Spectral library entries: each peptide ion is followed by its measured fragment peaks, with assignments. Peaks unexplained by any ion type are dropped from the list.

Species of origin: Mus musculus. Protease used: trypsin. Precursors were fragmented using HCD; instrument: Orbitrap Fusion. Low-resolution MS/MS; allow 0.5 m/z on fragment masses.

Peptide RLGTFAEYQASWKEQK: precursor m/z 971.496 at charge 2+
mass_to_charge 1538.7 | height 5.2 | ann b13 / mass_to_charge 1411.7 | height 19.6 | ann b12 iso1 / mass_to_charge 1410.7 | height 18.6 | ann b12 / mass_to_charge 1225.7 | height 15.1 | ann b11 iso1 / mass_to_charge 1224.6 | height 20.5 | ann b11 / mass_to_charge 1206.6 | height 7.0 | ann b11-18 / mass_to_charge 1138.6 | height 15.8 | ann b10 iso1 / mass_to_charge 1137.6 | height 18.7 | ann b10 /
mass_to_charge 1067.6 | height 11.3 | ann b9 iso1 / mass_to_charge 1066.5 | height 16.0 | ann b9 / mass_to_charge 962.9 | height 100.0 | ann prec-18(2+) / mass_to_charge 898.8 | height 54.4 | ann b15(2+) / mass_to_charge 834.5 | height 26.2 | ann b14(2+) / mass_to_charge 825.6 | height 41.3 | ann b14-18(2+) / mass_to_charge 776.5 | height 11.8 | ann b7 iso1 / mass_to_charge 775.5 | height 23.0 | ann b7 /
mass_to_charge 718.4 | height 11.7 | ann y5 / mass_to_charge 646.4 | height 5.5 | ann b6 / mass_to_charge 533.4 | height 8.9 | ann y4 iso1 / mass_to_charge 532.4 | height 22.0 | ann y4 / mass_to_charge 469.7 | height 5.5 | ann b8(2+) / mass_to_charge 405.3 | height 5.2 | ann y3 iso1 / mass_to_charge 404.2 | height 23.6 | ann y3 / mass_to_charge 386.2 | height 27.7 | ann y3-18 /
mass_to_charge 275.2 | height 14.5 | ann y2 / mass_to_charge 258.2 | height 19.0 | ann y2-17 / mass_to_charge 257.2 | height 13.1 | ann y2-18 / mass_to_charge 159.1 | height 12.7 | ann Imm-W / mass_to_charge 147.1 | height 6.6 | ann y1 / mass_to_charge 129.1 | height 30.0 | ann a1 or y1-18
Estimated confidence: very high

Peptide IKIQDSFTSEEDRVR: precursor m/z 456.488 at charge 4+
mass_to_charge 975.5 | height 1.2 | ann y8-17 iso1 / mass_to_charge 974.4 | height 3.5 | ann y8-17 / mass_to_charge 874.5 | height 3.1 | ann y7-17 iso1 / mass_to_charge 873.4 | height 6.2 | ann y7-17 / mass_to_charge 832.4 | height 3.2 | ann b7 / mass_to_charge 791.5 | height 13.9 | ann y13(2+) / mass_to_charge 734.8 | height 12.1 | ann y12(2+) / mass_to_charge 671.1 | height 12.9 | ann y11(2+) /
mass_to_charge 661.9 | height 11.4 | ann y11-18(2+) / mass_to_charge 657.3 | height 10.9 | ann y5-17 or a6 / mass_to_charge 613.4 | height 29.1 | ann y10(2+) / mass_to_charge 570.0 | height 66.6 | ann y9(2+) / mass_to_charge 496.3 | height 100.0 | ann y8(2+) / mass_to_charge 445.9 | height 89.8 | ann y7(2+) / mass_to_charge 343.3 | height 10.2 | ann b6(2+) / mass_to_charge 273.3 | height 18.9 | ann y4(2+) /
mass_to_charge 242.2 | height 20.5 | ann b2 / mass_to_charge 215.7 | height 27.8 | ann y3(2+) / mass_to_charge 175.1 | height 40.9 | ann y1 / mass_to_charge 157.1 | height 25.6 | ann y1-18 / mass_to_charge 120.2 | height 25.0 | ann Imm-F
Estimated confidence: very high

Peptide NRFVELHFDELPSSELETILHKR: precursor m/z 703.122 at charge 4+
mass_to_charge 1400.8 | height 11.9 | ann b11 / mass_to_charge 1130.6 | height 12.5 | ann a9 / mass_to_charge 957.6 | height 69.6 | ann y16(2+) or b16(2+) / mass_to_charge 901.2 | height 56.9 | ann b15(2+) / mass_to_charge 896.6 | height 47.9 | ann y7 / mass_to_charge 883.8 | height 31.6 | ann y15(2+) / mass_to_charge 759.4 | height 44.7 | ann b6 / mass_to_charge 646.4 | height 42.8 | ann b5 /
mass_to_charge 644.5 | height 100.0 | ann b10(2+) / mass_to_charge 613.4 | height 61.6 | ann y10(2+) / mass_to_charge 553.3 | height 44.5 | ann y4 / mass_to_charge 505.4 | height 37.2 | ann y8(2+) / mass_to_charge 449.0 | height 50.7 | ann b7(2+) or y7(2+) / mass_to_charge 440.3 | height 33.2 | ann y3 / mass_to_charge 384.2 | height 23.3 | ann y6(2+) / mass_to_charge 175.1 | height 41.6 | ann y1 /
mass_to_charge 136.1 | height 58.4 | ann b2(2+) / mass_to_charge 120.2 | height 24.3 | ann Imm-F
Estimated confidence: very high

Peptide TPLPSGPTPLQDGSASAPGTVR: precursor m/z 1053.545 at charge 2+
mass_to_charge 1356.7 | height 8.2 | ann y14 iso1 / mass_to_charge 1355.7 | height 13.5 | ann y14 / mass_to_charge 1258.8 | height 3.9 | ann y13 / mass_to_charge 1145.6 | height 6.0 | ann y12 / mass_to_charge 1017.7 | height 10.0 | ann y11 / mass_to_charge 954.7 | height 21.9 | ann y20(2+) / mass_to_charge 903.5 | height 4.1 | ann y10 iso1 / mass_to_charge 902.5 | height 11.7 | ann y10 /
mass_to_charge 898.1 | height 100.0 | ann y19(2+) / mass_to_charge 806.0 | height 8.3 | ann y17(2+) / mass_to_charge 777.8 | height 14.3 | ann y16(2+) / mass_to_charge 758.5 | height 5.0 | ann y8 / mass_to_charge 687.4 | height 3.8 | ann y7 / mass_to_charge 678.5 | height 5.6 | ann y14(2+) / mass_to_charge 650.3 | height 3.5 | ann b7 / mass_to_charge 600.4 | height 4.9 | ann y6 /
mass_to_charge 553.3 | height 5.1 | ann b6 / mass_to_charge 529.3 | height 12.9 | ann y5 / mass_to_charge 381.2 | height 3.4 | ann a4 / mass_to_charge 312.2 | height 7.8 | ann b3 / mass_to_charge 199.1 | height 6.3 | ann b2 / mass_to_charge 175.1 | height 5.2 | ann y1 / mass_to_charge 171.1 | height 3.5 | ann a2
Estimated confidence: very high

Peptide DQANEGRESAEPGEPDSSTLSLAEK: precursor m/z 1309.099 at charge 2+
mass_to_charge 1430.7 | height 17.9 | ann y14 / mass_to_charge 1300.9 | height 100.0 | ann prec-17(2+) / mass_to_charge 1187.5 | height 79.9 | ann b11 / mass_to_charge 1147.6 | height 30.6 | ann y11 / mass_to_charge 935.5 | height 34.8 | ann y9 / mass_to_charge 771.3 | height 7.6 | ann b7 / mass_to_charge 660.4 | height 10.3 | ann y6 / mass_to_charge 548.3 | height 11.1 | ann y5 iso1 /
mass_to_charge 547.3 | height 22.7 | ann y5 / mass_to_charge 461.2 | height 7.6 | ann y4 iso1 / mass_to_charge 460.3 | height 23.3 | ann y4 / mass_to_charge 347.2 | height 37.3 | ann y3 / mass_to_charge 315.1 | height 7.2 | ann b3 / mass_to_charge 276.0 | height 14.8 | ann y2 / mass_to_charge 258.1 | height 12.5 | ann y2-18 / mass_to_charge 244.1 | height 7.0 | ann b2 /
mass_to_charge 147.1 | height 10.1 | ann y1 / mass_to_charge 129.1 | height 11.4 | ann y1-18
Estimated confidence: very high